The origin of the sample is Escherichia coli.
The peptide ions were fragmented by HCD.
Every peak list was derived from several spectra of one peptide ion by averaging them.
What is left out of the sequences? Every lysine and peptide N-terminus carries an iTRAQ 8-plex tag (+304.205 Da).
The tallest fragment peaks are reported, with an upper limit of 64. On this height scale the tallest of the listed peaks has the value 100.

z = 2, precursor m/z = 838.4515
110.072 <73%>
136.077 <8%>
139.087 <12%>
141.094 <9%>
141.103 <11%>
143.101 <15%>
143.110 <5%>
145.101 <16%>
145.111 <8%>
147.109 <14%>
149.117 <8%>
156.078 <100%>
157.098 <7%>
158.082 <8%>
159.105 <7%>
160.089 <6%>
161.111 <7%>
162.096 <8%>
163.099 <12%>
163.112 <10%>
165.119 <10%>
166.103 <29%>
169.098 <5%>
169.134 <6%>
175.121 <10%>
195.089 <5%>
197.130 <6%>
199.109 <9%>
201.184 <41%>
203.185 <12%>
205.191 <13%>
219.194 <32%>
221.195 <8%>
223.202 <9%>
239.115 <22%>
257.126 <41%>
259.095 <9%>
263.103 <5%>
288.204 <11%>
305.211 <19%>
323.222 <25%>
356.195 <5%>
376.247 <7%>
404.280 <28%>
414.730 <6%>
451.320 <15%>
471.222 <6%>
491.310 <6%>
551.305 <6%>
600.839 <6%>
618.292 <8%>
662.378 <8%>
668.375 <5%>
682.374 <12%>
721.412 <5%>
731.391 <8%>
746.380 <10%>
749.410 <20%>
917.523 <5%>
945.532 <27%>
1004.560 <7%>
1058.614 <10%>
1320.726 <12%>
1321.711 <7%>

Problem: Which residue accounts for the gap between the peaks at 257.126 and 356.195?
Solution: The observed gap, 99.069, agrees with the residue mass of valine (V), 99.068.

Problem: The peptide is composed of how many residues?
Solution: The peptide is 13 residues long.

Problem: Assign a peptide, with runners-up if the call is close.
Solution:
  VSGNSPVIFDVTH (almost certain)

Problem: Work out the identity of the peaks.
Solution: Imm-H at 110.072, y1 at 156.078, int(PV-CO) at 169.134, int(PV) at 197.130, y2-H2O at 239.115, y2 at 257.126, int(FD) at 263.103, tag ion at 305.211, y3 at 356.195, b1 at 404.280, y4 at 471.222, b2 at 491.310, y5 at 618.292, b4 at 662.378, a5 at 721.412, b5 at 749.410, b7 at 945.532, b8 at 1058.614, b10 at 1320.726, b10+i at 1321.711

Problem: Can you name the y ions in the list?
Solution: y1, y2, y3, y4 and y5.